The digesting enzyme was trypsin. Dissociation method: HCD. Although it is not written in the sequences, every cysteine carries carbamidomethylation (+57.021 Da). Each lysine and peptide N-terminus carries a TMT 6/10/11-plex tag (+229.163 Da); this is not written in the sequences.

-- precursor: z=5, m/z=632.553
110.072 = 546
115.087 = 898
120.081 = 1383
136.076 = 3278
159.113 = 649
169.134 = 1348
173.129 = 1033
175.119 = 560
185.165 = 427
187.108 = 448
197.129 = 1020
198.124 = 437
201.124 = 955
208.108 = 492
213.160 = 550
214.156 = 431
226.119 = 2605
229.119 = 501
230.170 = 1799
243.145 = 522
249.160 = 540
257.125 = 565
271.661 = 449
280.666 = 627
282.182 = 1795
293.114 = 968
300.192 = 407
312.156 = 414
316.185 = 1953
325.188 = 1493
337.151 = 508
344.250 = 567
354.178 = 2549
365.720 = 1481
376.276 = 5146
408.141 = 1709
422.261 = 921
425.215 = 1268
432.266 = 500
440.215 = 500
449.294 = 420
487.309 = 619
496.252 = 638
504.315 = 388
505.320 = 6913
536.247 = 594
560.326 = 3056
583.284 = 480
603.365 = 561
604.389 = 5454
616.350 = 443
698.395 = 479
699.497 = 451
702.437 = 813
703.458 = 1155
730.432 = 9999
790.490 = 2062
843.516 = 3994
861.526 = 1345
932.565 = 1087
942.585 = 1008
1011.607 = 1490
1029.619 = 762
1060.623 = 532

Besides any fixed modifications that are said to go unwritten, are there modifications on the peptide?
None.

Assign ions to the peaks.
376.276 = y1; 505.320 = y2; 604.389 = y3; 703.458 = y4; 790.490 = y5; 861.526 = y6; 932.565 = y7; 1060.623 = y8; 432.266 = b2; 560.326 = b3; 730.432 = b5; 843.516 = b6; 942.585 = b7; 1029.619 = b8; 487.309 = y2-H2O; 422.261 = y6-H2O++; 698.395 = y11-H2O++; 1011.607 = b8-H2O; 702.437 = a5; 159.113 = internal VS-CO; 169.134 = internal PV-CO; 173.129 = internal SI-CO; 185.165 = internal VI-CO; 187.108 = internal VS; 197.129 = internal PV; 198.124 = internal QP-CO; 201.124 = internal SI; 213.160 = internal VI; 226.119 = internal QP; 229.119 = internal VE; 257.125 = internal QQ; 282.182 = internal IVS-H2O; 293.114 = internal YE; 300.192 = internal IVS; 312.156 = internal DPV; 325.188 = internal PVQ; 354.178 = internal QPQ; 408.141 = internal YED; 425.215 = internal PQQA; 440.215 = internal DPVQ; 496.252 = internal PQQAA; 583.284 = internal PQQAAS; 136.076 = imm(Y); 230.170 = cleaved tag

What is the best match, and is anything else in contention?
1) TTQAVIVSIYEDPVQPQQAASVVEK (99%)

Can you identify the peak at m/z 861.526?
It is y6 at m/z 861.526: the last 6 residues (ASVVEK), charge 1+.

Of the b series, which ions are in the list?
b2, b3, b5, b6, b7 and b8.

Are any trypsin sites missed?
Zero.